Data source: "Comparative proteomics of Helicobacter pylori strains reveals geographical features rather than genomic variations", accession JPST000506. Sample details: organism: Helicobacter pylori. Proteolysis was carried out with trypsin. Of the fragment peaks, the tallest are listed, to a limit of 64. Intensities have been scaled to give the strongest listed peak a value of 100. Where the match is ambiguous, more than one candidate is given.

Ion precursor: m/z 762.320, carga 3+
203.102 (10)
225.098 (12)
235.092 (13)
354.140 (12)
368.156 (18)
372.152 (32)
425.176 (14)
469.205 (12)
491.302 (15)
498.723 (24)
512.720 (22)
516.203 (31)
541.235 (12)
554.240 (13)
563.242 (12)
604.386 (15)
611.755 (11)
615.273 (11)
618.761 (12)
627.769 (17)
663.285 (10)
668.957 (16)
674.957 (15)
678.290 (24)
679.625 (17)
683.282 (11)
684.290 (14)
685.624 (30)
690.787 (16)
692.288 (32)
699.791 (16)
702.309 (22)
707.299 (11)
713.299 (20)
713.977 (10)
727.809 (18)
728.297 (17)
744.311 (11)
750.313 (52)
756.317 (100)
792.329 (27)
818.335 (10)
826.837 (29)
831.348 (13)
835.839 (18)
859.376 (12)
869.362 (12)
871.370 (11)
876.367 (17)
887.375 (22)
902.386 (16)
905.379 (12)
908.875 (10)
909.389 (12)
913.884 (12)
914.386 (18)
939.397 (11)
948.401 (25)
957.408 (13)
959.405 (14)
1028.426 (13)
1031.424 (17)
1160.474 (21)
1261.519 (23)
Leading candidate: TEHTH[+57.0215]SHHTEEAESVGSHSE
Match confidence: 80%
Close rivals: TEHTHSH[+57.0215]HTEEAESVGSHSE [5%]
The doubt is over which residue is modified.
Species: Helicobacter pylori
Precursor neutral mass: 2283.938 Da
Labelled peaks for the first candidate:
a2: 203.102
internal-SH: 225.098
y2: 235.092
y3-H2O: 354.140
b3: 368.156
y3: 372.152
b4: 469.205
b8^2: 512.720
y5: 516.203
b9-H2O^2: 554.240
b9^2: 563.242
y6: 615.273
b10-H2O^2: 618.761
b10^2: 627.769
b5: 663.285
b11-H2O^2: 683.282
y7-H2O: 684.290
y18^3: 685.624
y13-H2O^2: 690.787
b11^2: 692.288
y13^2: 699.791
y7: 702.309
b12^2: 727.809
b6: 750.313
parent-H2O^3: 756.317
b13^2: 792.329
b14-H2O^2: 826.837
y8: 831.348
b14^2: 835.839
a7: 859.376
b7-H2O: 869.362
b15-H2O^2: 876.367
b7: 887.375
y9: 902.386
y16^2: 908.875
b16^2: 913.884
b16^2 M+1: 914.386
b17-H2O^2: 948.401
b17^2: 957.408
y17^2: 959.405
y10: 1031.424
y11: 1160.474
y12: 1261.519